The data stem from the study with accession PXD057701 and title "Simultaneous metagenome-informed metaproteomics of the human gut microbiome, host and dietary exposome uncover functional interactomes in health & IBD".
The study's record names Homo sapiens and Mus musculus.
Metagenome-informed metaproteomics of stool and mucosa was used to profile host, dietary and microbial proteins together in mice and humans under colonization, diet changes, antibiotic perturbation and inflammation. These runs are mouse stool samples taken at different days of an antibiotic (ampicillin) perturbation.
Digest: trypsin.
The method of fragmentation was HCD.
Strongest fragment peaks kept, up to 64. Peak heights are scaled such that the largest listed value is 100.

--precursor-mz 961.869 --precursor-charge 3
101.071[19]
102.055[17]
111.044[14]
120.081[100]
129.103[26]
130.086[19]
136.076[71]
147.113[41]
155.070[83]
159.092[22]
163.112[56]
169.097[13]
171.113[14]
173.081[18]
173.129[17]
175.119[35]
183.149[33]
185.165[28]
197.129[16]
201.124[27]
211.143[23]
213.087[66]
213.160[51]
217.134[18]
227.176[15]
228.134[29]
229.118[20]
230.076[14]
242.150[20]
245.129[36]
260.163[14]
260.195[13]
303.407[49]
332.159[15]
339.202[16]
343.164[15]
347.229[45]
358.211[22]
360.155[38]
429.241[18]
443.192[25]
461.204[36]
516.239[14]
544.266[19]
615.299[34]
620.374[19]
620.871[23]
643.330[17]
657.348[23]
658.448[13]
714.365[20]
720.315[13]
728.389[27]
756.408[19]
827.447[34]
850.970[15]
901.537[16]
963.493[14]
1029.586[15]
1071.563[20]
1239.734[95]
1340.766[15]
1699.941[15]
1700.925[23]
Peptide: VLVDTDIAPFIPDFTPLQNEVLVSLK, 99%
From protein: Protein LEG1 homolog (Leg1, Q8C6C9)
Position in protein: 270-295
Organism: Mus musculus
Precursor neutral mass: 2882.585 Da
Ions assigned: 120.081: immonium F; 1239.734: y11+; 213.160: b2+; 347.229: y3+; 147.113: y1+; 360.155: internal PDF; 461.204: internal PDFT; 827.447: b8+; 185.165: a2+; 129.103: y1-H2O+; 620.871: y11++ isotope; 358.211: internal PFI; 1071.563: b10+; 620.374: y11++; 756.408: b7+; 101.071: immonium Q; 130.086: y1-NH3+; 643.330: b6+; 102.055: immonium E; 901.537: y8+; 339.202: internal PLQ; 1340.766: y12+; 1699.941: y15+; 1029.586: y9+; 343.164: internal NEV; 658.448: y6+; 260.195: y2+